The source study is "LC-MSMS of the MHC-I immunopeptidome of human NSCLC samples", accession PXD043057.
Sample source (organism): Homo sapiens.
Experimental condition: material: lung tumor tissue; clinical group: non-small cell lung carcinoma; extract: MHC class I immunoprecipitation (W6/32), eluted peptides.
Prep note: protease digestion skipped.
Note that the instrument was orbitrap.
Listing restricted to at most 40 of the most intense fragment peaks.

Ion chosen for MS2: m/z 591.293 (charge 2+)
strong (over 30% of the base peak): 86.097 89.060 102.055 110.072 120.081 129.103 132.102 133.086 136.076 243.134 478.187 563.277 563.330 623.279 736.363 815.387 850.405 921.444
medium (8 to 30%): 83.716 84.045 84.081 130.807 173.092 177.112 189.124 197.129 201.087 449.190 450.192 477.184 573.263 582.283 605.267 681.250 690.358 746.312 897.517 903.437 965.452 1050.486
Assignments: 132.102 is y1; 623.279 is b5; 736.363 is b6; 850.405 is b7; 921.444 is b8; 1050.486 is b9; 243.134 is y2-H2O; 605.267 is b5-H2O; 903.437 is b8-H2O; 102.055 is a1; 582.283 is prec-H2O 2+; 84.045 is immonium E-H2O; 86.097 is immonium L/I; 110.072 is immonium H
Sequence: EHINEINAEL (prob. 99%)
Mods: none | Elemental formula: C50H80N14O19 | Monoisotopic mass: 1180.5724 Da | Matched intensity: 41% | Taxon: Homo sapiens | Observed mass: 1180.571 Da